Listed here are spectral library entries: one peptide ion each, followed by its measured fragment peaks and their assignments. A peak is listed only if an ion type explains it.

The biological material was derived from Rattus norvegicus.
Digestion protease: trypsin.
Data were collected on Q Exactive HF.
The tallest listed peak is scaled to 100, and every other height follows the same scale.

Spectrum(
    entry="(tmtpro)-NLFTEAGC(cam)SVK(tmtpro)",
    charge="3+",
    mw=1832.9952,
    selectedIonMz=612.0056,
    peaks=[(120.081, 44, "immonium F"), (213.087, 5, "TE-H2O internal"), (231.098, 8, "TE internal"), (305.214, 13, "whole tag"), (419.257, 20, "b1"), (451.320, 100, "y1"), (504.347, 6, "a2"), (532.342, 54, "b2"), (550.389, 32, "y2"), (619.410, 4, "y3-H2O"), (637.420, 39, "y3"), (651.414, 6, "a3"), (679.410, 56, "b3"), (762.447, 52, "b4-H2O"), (780.458, 28, "b4"), (797.450, 10, "y4"), (854.472, 17, "y5"), (881.507, 5, "a5"), (891.489, 28, "b5-H2O"), (909.500, 36, "b5"), (925.508, 5, "y6"), (980.538, 15, "b6"), (1037.558, 15, "b7"), (1266.611, 4, "b9-H2O")]
)
P(correct): 0.99